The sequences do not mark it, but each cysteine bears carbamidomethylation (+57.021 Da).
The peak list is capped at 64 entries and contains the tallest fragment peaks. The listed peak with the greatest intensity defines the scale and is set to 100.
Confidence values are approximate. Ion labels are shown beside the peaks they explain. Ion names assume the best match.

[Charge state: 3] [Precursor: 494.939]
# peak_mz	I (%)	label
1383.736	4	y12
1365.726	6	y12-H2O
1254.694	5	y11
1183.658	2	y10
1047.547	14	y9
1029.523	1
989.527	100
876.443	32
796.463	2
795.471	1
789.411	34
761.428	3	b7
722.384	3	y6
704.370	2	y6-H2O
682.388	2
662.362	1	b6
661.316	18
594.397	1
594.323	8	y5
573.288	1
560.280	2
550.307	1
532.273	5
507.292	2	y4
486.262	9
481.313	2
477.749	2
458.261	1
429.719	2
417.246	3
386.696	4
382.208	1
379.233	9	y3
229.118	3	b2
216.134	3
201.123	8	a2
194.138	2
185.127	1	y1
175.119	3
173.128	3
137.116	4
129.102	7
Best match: VEAK(+8)PEVQSQPPR(+10)
Match confidence: 99%
Mods: a heavy SILAC label on K4 and a heavy SILAC label on R13
Theoretical neutral mass: 1481.7957 Da
Bond coverage: 10 of 12
Protein match: Ras GTPase-activating protein-binding protein 2 (G3BP2, Q9UN86)
Residues: 278-290
Species: Homo sapiens
Order taken from the database: P5-E6

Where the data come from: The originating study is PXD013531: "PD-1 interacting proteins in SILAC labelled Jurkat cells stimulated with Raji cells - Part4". The sample under study is from Homo sapiens. Experimental condition: strain: Jurkat T cells with heavy-labelled Raji B cells; material: PD-1-OST affinity-purified complexes from cell lysate; extract: Strep-Tactin affinity purification. The digest was prepared with trypsin. The mass spectrometer was Orbitrap Fusion Lumos. Multiply charged fragments may be listed at their singly charged m/z, since the data were charge-deconvoluted.